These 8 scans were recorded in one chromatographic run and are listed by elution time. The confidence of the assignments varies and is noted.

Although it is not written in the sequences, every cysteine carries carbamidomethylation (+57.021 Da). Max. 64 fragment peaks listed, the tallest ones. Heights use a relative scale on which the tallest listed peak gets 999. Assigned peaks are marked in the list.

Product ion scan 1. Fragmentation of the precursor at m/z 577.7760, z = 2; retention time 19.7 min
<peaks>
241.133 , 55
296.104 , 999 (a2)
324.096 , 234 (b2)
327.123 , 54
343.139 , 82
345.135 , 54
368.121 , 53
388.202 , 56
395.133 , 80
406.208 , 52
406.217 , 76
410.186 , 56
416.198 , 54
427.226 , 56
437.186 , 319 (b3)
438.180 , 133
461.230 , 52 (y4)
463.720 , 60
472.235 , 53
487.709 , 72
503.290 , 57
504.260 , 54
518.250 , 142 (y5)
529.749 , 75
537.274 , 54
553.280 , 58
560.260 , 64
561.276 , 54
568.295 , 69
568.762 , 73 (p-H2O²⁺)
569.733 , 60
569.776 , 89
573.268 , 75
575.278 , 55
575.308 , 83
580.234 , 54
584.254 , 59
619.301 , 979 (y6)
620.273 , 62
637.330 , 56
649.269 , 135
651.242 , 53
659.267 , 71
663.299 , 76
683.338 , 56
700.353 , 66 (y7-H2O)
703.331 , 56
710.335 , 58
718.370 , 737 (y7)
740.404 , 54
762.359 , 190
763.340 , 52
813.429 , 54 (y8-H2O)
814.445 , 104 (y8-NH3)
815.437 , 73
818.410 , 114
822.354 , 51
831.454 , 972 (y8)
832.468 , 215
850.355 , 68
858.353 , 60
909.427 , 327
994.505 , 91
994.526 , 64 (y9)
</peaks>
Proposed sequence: CYLVTGEGQK [99%]
Explained intensity: 55%; Protein match: Nuclear pore complex protein Nup160 (NUP160, Q12769); Location: 916-925; Precursor neutral mass: 1153.537 Da

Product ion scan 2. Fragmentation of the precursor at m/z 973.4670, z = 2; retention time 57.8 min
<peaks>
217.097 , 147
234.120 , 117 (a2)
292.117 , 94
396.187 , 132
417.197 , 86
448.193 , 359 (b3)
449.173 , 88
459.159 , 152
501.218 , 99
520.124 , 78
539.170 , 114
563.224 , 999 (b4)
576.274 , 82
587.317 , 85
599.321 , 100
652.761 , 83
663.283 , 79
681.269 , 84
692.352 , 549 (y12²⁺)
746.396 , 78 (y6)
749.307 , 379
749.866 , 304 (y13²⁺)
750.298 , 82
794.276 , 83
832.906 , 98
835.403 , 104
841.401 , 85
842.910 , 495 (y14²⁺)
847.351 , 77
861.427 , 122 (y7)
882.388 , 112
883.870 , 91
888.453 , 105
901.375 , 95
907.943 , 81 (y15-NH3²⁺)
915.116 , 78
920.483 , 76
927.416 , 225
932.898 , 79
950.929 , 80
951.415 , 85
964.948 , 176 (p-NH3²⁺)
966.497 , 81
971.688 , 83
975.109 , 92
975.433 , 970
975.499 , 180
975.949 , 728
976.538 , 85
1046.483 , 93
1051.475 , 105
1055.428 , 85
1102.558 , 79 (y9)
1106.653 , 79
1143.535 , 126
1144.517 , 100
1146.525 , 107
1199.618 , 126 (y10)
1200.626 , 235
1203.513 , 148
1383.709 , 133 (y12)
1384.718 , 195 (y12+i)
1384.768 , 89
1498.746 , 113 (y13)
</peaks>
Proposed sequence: NFWDPSPQLDTQQEIK [90%]
Explained intensity: 37%; Protein match: WD repeat-containing protein 41 (WDR41, Q9HAD4); Location: 261-276; Precursor neutral mass: 1944.919 Da

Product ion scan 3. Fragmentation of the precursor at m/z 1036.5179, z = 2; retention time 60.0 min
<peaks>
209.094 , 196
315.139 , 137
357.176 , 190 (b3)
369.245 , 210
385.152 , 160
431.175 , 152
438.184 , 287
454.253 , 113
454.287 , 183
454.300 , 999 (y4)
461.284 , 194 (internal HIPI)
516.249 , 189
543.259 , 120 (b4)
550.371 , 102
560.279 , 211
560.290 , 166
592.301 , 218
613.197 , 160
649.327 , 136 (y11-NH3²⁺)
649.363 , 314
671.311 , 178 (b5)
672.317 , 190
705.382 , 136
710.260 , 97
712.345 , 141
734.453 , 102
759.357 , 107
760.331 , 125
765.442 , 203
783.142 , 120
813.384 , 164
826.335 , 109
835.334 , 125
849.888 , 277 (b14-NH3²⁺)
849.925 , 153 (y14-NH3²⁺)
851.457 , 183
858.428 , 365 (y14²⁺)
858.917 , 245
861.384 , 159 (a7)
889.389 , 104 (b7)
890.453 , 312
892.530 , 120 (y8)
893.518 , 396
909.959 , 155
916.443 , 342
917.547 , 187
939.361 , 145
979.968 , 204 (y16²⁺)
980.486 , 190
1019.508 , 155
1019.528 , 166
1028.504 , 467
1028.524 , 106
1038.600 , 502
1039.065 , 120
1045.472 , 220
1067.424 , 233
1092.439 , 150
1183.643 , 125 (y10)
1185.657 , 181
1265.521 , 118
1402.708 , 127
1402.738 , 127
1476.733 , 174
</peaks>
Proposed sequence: IQDWQSMYQSTHIPIPK [90%]
Explained intensity: 26%; Protein match: WASH complex subunit 5 (WASHC5, Q12768); Location: 794-810; Precursor neutral mass: 2071.021 Da

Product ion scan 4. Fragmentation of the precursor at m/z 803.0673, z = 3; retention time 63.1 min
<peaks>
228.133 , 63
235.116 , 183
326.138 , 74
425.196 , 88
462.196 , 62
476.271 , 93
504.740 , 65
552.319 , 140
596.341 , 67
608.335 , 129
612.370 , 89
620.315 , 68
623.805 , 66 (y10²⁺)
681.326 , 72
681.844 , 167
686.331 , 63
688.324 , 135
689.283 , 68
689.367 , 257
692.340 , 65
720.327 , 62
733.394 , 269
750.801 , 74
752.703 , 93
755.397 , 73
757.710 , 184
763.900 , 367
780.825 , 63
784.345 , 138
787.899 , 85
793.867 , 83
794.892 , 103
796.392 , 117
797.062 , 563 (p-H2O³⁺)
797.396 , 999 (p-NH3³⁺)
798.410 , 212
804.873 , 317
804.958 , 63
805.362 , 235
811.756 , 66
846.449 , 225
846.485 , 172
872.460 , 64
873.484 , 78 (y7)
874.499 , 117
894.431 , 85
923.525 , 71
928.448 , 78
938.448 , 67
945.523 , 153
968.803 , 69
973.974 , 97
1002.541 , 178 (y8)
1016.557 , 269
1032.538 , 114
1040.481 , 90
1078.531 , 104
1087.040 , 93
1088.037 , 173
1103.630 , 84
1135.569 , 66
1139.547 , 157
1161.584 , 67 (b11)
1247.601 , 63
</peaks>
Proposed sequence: ATCAVEVFGLLEDEENSRIVR [60%]
Precursor neutral mass: 2406.180 Da

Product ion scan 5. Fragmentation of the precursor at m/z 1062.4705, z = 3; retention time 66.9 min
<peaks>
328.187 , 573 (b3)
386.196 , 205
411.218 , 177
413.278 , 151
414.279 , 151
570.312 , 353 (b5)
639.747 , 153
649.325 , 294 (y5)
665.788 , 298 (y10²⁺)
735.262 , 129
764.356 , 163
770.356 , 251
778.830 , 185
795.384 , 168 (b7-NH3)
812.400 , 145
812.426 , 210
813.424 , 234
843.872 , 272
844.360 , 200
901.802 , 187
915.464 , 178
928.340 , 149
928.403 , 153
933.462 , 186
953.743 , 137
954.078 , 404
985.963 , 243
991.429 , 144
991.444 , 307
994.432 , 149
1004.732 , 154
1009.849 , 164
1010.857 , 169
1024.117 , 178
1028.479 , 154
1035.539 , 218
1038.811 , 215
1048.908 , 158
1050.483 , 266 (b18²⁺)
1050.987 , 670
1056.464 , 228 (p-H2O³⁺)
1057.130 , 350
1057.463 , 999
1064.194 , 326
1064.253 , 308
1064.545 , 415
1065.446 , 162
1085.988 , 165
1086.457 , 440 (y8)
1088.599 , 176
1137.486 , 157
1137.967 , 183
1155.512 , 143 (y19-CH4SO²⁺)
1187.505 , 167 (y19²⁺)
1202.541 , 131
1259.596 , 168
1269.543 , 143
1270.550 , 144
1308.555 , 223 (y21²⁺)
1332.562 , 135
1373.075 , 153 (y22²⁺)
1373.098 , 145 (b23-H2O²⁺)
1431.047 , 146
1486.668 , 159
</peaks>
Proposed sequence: VDILENQTMDNHM[Oxidation]QLGMICYNPEFEK [35%] or VDILENQTMDNHMQLGM[Oxidation]ICYNPEFEK [30%] or VDILENQTM[Oxidation]DNHMQLGMICYNPEFEK [25%]
Protein match: Glutathione S-transferase Mu 1 (GSTM1, P09488); Location: 97-122; Precursor neutral mass: 3184.390 Da

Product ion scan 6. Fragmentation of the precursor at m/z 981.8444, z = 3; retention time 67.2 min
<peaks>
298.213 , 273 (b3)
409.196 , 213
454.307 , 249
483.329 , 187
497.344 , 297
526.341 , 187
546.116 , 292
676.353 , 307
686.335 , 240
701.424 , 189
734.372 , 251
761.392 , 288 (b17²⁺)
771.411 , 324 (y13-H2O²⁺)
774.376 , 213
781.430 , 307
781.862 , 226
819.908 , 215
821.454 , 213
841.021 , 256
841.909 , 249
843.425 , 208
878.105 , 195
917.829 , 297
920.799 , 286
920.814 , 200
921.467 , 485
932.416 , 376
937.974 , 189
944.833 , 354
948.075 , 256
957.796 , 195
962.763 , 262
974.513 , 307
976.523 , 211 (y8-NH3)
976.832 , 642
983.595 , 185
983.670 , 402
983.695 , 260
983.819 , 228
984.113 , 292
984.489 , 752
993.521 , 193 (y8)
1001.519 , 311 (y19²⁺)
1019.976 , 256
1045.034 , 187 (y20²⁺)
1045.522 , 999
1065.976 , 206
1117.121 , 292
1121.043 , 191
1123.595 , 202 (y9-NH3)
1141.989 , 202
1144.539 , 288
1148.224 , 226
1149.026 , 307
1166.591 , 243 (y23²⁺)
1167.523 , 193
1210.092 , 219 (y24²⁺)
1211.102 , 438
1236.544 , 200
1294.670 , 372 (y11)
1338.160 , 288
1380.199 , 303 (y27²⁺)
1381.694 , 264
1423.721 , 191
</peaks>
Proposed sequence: LAINLSSGVSGAGGTVHQPGFIVVETNYR [90%]
Explained intensity: 17%; Protein match: General transcription factor IIH subunit 4 (GTF2H4, Q92759); Location: 286-314; Precursor neutral mass: 2942.511 Da

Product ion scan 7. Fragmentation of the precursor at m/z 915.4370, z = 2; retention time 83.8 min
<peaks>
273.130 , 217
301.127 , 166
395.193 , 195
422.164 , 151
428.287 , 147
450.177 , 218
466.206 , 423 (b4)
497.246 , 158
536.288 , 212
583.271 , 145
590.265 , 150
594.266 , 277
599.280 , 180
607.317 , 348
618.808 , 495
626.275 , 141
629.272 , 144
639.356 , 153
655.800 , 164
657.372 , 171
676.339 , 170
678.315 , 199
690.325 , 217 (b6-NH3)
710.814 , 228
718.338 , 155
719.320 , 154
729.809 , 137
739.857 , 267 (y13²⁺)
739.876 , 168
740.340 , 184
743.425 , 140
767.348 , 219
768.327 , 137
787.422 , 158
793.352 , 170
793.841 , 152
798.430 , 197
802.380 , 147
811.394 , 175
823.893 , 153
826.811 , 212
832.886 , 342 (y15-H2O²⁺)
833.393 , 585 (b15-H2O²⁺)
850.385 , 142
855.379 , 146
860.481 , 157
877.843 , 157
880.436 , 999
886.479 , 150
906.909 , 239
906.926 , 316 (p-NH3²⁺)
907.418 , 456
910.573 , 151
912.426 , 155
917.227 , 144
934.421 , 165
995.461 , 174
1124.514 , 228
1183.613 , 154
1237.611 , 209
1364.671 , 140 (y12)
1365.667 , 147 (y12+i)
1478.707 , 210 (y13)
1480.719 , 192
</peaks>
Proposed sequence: FFGNLQSDDSKKNDSK [50%]
Precursor neutral mass: 1828.859 Da

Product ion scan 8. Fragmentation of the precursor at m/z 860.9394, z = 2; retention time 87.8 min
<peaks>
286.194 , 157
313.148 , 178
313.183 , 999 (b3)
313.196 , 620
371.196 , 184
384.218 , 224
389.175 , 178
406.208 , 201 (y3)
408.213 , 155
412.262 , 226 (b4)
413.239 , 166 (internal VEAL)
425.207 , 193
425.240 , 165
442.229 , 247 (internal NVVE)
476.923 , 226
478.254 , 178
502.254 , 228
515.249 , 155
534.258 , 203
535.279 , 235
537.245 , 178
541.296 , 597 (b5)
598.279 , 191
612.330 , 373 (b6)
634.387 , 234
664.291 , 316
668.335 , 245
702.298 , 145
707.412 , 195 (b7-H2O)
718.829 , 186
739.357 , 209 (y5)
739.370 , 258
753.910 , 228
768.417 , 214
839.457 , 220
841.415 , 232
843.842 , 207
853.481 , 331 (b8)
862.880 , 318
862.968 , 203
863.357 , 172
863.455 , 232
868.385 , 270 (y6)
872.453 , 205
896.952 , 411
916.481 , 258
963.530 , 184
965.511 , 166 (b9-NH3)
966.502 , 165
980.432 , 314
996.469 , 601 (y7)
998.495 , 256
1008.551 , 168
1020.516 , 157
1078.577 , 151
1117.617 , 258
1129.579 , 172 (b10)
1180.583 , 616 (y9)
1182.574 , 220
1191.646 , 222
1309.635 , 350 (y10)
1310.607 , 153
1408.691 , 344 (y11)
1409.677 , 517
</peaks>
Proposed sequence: VNVVEALQEFWQMK [99%]
Explained intensity: 36%; Protein match: LIX1-like protein (LIX1L, Q8IVB5); Location: 98-111; Precursor neutral mass: 1719.864 Da

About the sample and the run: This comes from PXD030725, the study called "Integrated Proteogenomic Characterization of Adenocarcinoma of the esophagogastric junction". Material from Homo sapiens was analysed. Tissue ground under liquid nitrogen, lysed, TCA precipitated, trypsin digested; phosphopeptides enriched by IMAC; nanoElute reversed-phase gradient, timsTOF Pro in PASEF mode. The sample: material: esophagogastric junction tissue. enzyme=trypsin.